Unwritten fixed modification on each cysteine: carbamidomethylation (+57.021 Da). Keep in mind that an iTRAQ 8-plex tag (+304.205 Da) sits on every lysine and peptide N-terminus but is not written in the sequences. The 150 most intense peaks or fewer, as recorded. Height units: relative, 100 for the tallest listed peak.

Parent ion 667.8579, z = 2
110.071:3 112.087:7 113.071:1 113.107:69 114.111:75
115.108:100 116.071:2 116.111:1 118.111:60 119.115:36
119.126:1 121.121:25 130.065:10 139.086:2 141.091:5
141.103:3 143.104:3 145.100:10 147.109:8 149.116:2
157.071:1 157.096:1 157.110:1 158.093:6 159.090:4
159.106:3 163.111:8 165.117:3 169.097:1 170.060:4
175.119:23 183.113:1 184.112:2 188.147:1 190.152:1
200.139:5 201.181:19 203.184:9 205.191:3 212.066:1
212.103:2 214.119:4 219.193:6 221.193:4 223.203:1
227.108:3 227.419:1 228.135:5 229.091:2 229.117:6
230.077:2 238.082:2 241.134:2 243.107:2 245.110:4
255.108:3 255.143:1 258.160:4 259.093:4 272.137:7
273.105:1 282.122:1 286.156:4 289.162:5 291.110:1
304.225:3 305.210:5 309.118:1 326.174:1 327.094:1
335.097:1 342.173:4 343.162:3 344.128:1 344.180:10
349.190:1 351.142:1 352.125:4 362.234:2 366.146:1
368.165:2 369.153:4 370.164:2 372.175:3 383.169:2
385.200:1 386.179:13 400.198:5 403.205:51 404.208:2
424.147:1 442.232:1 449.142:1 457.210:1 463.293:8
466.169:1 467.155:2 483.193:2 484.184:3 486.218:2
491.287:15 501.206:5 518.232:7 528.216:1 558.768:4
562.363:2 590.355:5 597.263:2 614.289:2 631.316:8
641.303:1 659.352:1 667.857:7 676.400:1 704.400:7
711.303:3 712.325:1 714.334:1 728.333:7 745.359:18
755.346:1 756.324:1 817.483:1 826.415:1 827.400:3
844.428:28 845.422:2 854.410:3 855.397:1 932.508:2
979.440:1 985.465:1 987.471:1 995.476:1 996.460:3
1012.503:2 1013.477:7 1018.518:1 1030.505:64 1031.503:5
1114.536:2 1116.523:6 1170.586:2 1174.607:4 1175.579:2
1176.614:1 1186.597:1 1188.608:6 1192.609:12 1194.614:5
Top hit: WVNLDNNR
Confidence: 99%
Other possibilities: none
PTMs: only the fixed ones | Elemental formula: C51[13C]7H91N18[15N]O17 | Precursor mass error: -2.5 ppm | Backbone bonds with an ion: 7 of 7 | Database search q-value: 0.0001 | Protein match: Proline and arginine rich end leucine rich repeat protein (PRELP, A0A8C2R371) | Location: 128-135 | Observed mass: 1333.701 Da
Peaks accounted for:
175.119 y1
289.162 y2
403.205 y3
518.232 y4
631.316 y5
745.359 y6
844.428 y7
491.287 b1
590.355 b2
704.400 b3
817.483 b4
932.508 b5
157.110 y1-H2O
158.093 y1-NH3
272.137 y2-NH3
386.179 y3-NH3
501.206 y4-NH3
614.289 y5-NH3
728.333 y6-NH3
826.415 y7-H2O
827.400 y7-NH3
463.293 a1
562.363 a2
659.352 precursor-NH3++
667.857 precursor++
343.162 internal NLD
442.232 internal VNLD
112.087 immonium R-NH3
159.090 immonium W
305.210 tag ion
113.107 reporter
114.111 reporter
115.108 reporter
116.111 reporter
118.111 reporter
119.115 reporter
121.121 reporter
404.208 y3 iso1

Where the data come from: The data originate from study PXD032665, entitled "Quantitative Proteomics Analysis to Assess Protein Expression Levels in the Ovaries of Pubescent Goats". The sample was taken from Capra hircus. Conditions of this sample: strain: Anhui white goat; material: ovary; itraq mix: prepubertal and pubertal ovaries. The proteins had been digested by trypsin. Instrument = Q Exactive HF.